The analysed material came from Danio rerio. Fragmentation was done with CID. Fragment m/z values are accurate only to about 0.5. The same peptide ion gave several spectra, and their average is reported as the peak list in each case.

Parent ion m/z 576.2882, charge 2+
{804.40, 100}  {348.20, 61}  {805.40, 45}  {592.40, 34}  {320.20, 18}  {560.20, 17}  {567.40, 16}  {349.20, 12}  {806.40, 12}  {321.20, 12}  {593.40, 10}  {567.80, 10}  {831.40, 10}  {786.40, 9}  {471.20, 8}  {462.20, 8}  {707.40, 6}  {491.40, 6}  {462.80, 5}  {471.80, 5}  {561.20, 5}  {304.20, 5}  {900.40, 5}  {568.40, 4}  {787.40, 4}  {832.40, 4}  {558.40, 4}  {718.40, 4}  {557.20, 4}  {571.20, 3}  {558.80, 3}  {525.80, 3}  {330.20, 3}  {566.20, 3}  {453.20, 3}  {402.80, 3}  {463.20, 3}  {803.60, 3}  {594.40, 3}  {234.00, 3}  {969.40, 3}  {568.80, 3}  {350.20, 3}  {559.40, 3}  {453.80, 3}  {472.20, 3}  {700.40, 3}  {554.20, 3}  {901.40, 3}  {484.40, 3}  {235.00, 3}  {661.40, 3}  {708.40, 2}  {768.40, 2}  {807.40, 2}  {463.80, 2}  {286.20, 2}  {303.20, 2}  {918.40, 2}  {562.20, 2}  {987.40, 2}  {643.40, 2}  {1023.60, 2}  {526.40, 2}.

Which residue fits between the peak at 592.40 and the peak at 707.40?
Gap of 115.00 observed, consistent with residue mass 115.03 for aspartate (D).

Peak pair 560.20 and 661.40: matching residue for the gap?
The spacing of 101.20 matches threonine (T), whose residue mass is 101.05.

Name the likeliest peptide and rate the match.
  Q[Gln->pyro-Glu]VHPDTGISSK (confidence 0.99)

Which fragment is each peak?
303.20 → y3-H2O
304.20 → y3-NH3
320.20 → a3
321.20 → y3
330.20 → b3-H2O
348.20 → b3
462.20 → y9-H2O++
471.20 → y9++
491.40 → y5
560.20 → b5
561.20 → b5 isotope
567.40 → precursor-H2O++
592.40 → y6
593.40 → y6 isotope
643.40 → b6-H2O
661.40 → b6
700.40 → b7-H2O
707.40 → y7
708.40 → y7 isotope
718.40 → b7
786.40 → y8-H2O
804.40 → y8
805.40 → y8 isotope
831.40 → b8
832.40 → b8 isotope
900.40 → b9-H2O
918.40 → b9
987.40 → b10-H2O
1023.60 → y10-NH3

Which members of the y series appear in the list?
y3, y5, y6, y7, y8 and y9.

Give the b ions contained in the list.
b3, b5, b6, b7, b8 and b9.

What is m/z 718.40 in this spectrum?
Identity of m/z 718.40: b7 - the first 7 residues (QVHPDTG), charge 1+.